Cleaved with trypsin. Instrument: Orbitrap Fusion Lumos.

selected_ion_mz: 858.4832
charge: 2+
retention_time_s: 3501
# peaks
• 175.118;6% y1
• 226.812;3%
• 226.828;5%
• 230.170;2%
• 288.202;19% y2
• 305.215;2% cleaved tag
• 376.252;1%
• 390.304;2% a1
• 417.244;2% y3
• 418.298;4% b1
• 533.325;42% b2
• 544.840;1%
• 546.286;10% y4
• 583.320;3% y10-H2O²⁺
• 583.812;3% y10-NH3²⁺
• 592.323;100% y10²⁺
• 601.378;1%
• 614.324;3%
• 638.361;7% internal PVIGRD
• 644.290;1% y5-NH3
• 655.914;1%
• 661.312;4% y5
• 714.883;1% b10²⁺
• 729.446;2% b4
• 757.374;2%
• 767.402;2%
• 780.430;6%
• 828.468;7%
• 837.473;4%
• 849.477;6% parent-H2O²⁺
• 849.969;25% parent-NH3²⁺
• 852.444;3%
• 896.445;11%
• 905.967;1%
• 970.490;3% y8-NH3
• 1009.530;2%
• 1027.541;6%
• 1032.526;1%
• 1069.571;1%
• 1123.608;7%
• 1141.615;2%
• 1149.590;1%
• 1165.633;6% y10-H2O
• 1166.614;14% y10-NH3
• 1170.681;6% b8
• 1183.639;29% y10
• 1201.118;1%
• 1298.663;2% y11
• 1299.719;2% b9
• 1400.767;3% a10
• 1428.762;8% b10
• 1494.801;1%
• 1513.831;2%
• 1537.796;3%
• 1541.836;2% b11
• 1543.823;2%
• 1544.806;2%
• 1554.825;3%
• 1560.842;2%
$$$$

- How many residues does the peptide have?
  Peptide length = 12 residues.

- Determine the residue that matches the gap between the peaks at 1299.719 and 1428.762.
  The residue mass of glutamate (E) is 129.043, which matches the gap of 129.043.

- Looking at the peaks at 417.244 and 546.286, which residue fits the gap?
  The gap amounts to 129.042; the matching residue is glutamate (E) at residue mass 129.043.

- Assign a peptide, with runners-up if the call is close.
  (+304.21)-LDPVIGRDEEIR
Conf.: 99%

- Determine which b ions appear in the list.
  b1, b2, b4, b8, b9, b10 and b11.

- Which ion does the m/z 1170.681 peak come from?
  The signal at m/z 1170.681 is annotated b8: the first 8 residues (LDPVIGRD), charge 1+.